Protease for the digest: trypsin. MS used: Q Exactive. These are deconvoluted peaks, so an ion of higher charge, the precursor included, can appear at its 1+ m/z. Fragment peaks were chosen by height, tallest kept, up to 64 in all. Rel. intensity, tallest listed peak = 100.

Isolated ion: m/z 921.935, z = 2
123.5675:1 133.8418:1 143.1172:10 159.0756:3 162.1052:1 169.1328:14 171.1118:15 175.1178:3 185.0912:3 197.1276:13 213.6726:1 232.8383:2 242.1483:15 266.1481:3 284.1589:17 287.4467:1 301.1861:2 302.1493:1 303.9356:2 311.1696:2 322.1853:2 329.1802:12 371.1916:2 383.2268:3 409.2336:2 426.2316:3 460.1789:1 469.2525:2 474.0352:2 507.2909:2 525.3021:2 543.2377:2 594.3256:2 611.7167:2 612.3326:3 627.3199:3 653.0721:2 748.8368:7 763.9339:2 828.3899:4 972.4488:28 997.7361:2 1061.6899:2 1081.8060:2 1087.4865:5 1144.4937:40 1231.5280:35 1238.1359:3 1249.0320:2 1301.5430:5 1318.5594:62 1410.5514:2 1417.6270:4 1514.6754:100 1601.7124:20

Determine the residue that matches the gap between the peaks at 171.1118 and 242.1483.
The distance between the peaks is 71.0365, which fits the residue mass of alanine (A), 71.0371.

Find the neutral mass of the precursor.
Take the m/z, subtract 1.00728, multiply what remains by 2, and you get 1841.855 Da.

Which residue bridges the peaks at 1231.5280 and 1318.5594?
Here the gap is 87.0314, a match for serine (S) with its residue mass of 87.0320.

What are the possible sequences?
GLASPVSSGDGSSNGTFFR
Probability: 99%

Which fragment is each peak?
| m/z | ion |
|---|---|
| 1514.6754 | y15 |
| 1318.5594 | y13 |
| 1144.4937 | y11 |
| 1231.5280 | y12 |
| 972.4488 | y9 |
| 1601.7124 | y16 |
| 284.1589 | SPV internal |
| 171.1118 | b2 |
| 242.1483 | b3 |
| 169.1328 | PV-CO internal |
| 197.1276 | PV internal |
| 329.1802 | b4 |
| 143.1172 | a2 |
| 748.8368 | y15-H2O++ |
| 1301.5430 | y13-NH3 |
| 1417.6270 | y14 |
| 828.3899 | y7 |
| 159.0756 | AS internal |
| 426.2316 | b5 |
| 627.3199 | y5 |
| 175.1178 | y1 |
| 185.0912 | SP internal |
| 612.3326 | b7 |
| 266.1481 | SPV-H2O internal |
| 594.3256 | b7-H2O |
| 371.1916 | SPVS internal |
| 543.2377 | PVSSGD internal |
| 525.3021 | b6 |
| 507.2909 | b6-H2O |
| 469.2525 | y3 |
| 311.1696 | b4-H2O |
| 322.1853 | y2 |
| 301.1861 | a4 |

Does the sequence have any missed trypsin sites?
Missed sites: 0.

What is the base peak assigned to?
The signal at m/z 1514.6754 corresponds to y15, namely the last 15 residues (PVSSGDGSSNGTFFR), charge 1+.

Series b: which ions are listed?
b2, b3, b4, b5, b6 and b7.

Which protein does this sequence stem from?
Serine/threonine-protein kinase TOR (TOR, Q9FR53), residues 1482 to 1500 (not unique: other genes encoding it, 2).